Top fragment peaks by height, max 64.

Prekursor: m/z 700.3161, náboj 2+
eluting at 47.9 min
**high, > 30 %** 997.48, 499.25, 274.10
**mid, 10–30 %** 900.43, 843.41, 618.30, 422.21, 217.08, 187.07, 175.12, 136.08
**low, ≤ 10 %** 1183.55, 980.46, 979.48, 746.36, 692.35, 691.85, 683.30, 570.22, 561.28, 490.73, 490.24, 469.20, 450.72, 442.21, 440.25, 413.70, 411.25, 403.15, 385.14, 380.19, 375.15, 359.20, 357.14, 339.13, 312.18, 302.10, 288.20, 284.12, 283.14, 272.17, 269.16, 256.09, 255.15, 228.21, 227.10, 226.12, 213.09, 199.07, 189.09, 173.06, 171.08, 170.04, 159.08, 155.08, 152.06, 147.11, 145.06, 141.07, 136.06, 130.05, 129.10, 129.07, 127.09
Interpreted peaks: 127.09 [int PG-CO] | 145.06 [int DG-CO] | 155.08 [int PG] | 159.08 [int GE-CO] | 173.06 [int DG] | 175.12 [y1] | 187.07 [int GE] | 189.09 [a2] | 199.07 [b2-H2O] | 217.08 [b2] | 226.12 [int PQ] | 227.10 [int EP] | 255.15 [y2-NH3] | 256.09 [b3-H2O] | 272.17 [y2] | 274.10 [b3] | 283.14 [int GPQ] | 284.12 [int GEP] | 302.10 [int DGE] | 359.20 [y3] | 375.15 [a4] | 380.19 [int PGPQ] | 385.14 [b4-H2O] | 403.15 [b4] | 413.70 [y7-NH3²⁺] | 422.21 [y7²⁺] | 442.21 [y8-NH3²⁺] | 450.72 [y8²⁺] | 490.24 [y9-H2O²⁺] | 490.73 [y9-NH3²⁺] | 499.25 [y9²⁺] | 561.28 [y4] | 618.30 [y5] | 746.36 [y6] | 843.41 [y7] | 900.43 [y8] | 979.48 [y9-H2O] | 980.46 [y9-NH3] | 997.48 [y9] | 1183.55 [y11]
Leading candidate: TDGEPGPQGW[Oxidation]SPR
Probability: 0.90
Mods: oxidation on W10
Formula: C59H86N18O22
Share of listed intensity explained: 86%
Protein match: dCTP pyrophosphatase 1 (DCTPP1, Q9H773)
Residues: 75-87
Measured neutral mass: 1398.618 Da
Order not fixed by the main ion series: T1-D2

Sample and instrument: The biological material was derived from Homo sapiens. Conditions of this sample: strain: MOLM-14; material: cells; genotype: NRAS G12C; extract: multiplexed kinase inhibitor bead enrichment. The sample was digested using trypsin. Fragmentation by HCD; spectra measured on Q Exactive HF.